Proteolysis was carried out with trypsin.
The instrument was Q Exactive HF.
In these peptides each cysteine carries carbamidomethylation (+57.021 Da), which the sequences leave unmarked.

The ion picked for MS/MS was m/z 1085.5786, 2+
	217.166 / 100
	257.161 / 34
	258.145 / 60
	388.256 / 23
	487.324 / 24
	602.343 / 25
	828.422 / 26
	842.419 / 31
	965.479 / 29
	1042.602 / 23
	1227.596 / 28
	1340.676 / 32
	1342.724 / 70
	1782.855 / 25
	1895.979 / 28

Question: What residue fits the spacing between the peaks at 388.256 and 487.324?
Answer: Observed difference: 99.068. Matching residue: valine (V). Residue mass: 99.068.

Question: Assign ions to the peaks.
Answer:
mz,ion
388.256,y(3)
487.324,y(4)
602.343,y(5)
1042.602,y(9)
1342.724,y(11)
828.422,b(8)
965.479,b(9)
1227.596,b(11)
1340.676,b(12)
842.419,b(15) 2+
1895.979,b(17)
257.161,y(2)-H2O
258.145,y(2)-NH3

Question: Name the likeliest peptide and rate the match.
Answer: TAADNKNIHYVIIDDVIQK
Confidence in the match: 99%

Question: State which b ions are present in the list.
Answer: b8, b9, b11, b12, b15 and b17.